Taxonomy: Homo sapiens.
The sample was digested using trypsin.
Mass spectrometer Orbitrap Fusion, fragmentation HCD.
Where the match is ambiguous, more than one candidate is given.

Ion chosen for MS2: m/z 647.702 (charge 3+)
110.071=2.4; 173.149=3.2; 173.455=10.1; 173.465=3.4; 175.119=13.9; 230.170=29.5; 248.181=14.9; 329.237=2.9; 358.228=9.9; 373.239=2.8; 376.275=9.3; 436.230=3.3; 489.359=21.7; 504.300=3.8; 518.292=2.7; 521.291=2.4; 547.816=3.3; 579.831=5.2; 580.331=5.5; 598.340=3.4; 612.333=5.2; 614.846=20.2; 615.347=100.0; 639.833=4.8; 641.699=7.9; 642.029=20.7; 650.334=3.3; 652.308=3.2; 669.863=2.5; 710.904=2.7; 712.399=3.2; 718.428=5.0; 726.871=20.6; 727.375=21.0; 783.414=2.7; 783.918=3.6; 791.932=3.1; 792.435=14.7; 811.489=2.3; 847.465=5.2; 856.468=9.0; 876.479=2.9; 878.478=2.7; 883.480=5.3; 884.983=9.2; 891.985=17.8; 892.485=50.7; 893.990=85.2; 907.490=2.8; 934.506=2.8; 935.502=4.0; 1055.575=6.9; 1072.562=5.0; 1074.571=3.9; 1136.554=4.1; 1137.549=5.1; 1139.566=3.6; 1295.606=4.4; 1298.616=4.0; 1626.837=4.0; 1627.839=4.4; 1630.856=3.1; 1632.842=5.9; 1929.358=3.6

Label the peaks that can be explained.
230.17,whole tag
489.36,y_2
727.38,b_8^2 iso1
642.03,precursor-17^3
726.87,b_8^2
792.44,y_9^2
358.23,b_1
376.28,y_1
641.70,precursor-18^3
612.33,b_6^2
847.47,y_5
718.43,y_4
504.30,b_4^2
783.92,y_9-17^2
650.33,b_3
547.82,b_5^2
934.51,y_6
783.41,b_9^2
710.90,y_8^2
521.29,b_2

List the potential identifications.
[+229.1629]-QYEK[+229.1629]SENDLK[+229.1629]
Certainty: confident
Also possible: -

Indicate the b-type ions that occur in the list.
b1, b2, b3, b4, b5, b6, b8 and b9.